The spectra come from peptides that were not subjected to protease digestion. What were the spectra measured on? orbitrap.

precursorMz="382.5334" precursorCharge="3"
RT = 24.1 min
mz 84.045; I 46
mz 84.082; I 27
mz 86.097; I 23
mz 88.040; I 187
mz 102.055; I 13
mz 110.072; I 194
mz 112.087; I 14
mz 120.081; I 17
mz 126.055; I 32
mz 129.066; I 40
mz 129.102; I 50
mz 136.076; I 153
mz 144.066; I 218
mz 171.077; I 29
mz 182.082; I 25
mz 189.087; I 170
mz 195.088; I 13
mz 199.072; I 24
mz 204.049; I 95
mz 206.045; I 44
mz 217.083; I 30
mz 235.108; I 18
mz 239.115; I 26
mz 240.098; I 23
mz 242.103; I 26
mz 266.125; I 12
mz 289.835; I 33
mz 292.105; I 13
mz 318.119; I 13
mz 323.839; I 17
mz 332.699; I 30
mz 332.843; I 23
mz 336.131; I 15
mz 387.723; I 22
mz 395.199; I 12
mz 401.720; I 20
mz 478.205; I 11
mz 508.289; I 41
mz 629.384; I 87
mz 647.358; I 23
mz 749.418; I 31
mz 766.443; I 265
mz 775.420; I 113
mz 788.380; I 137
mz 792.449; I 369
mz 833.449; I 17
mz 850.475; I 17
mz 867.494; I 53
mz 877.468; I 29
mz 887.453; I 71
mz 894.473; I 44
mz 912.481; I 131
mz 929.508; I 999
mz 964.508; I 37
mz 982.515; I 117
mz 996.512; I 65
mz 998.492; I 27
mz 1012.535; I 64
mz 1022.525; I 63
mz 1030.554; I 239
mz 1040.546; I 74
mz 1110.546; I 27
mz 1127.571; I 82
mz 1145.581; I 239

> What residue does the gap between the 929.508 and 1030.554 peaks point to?
The peaks are 101.046 apart, matching threonine (T) with residue mass 101.048.

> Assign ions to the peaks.
mz,ion
182.082,y1 +Y
508.289,y4 +IRG
332.699,y5 2+ +R
792.449,y6 +Q
929.508,y7 +H
1030.554,y8 +T
217.083,b2 +DT
964.508,b8
647.358,y5-NH3
775.420,y6-NH3
912.481,y7-NH3
199.072,b2-H2O
336.131,b3-H2O
88.040,a1
189.087,a2
1145.581,prec
239.115,internal TH
266.125,internal HQ
84.045,imm(Q-NH3)
86.097,imm(L/I)
110.072,imm(H)
112.087,imm(R-NH3)
136.076,imm(Y)

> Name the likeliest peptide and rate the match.
DTHQRIRGY, 0.99

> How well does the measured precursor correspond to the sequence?
Compared with the calculated m/z (382.5319), the error amounts to +4.0 ppm.

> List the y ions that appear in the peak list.
y1, y4, y5, y6, y7 and y8.

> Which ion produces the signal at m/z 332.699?
m/z 332.699 is due to y5 2+, that is, the last 5 residues (RIRGY), charge 2+.

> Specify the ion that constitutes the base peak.
That's y7 at m/z 929.508, in other words the last 7 residues (HQRIRGY), charge 1+.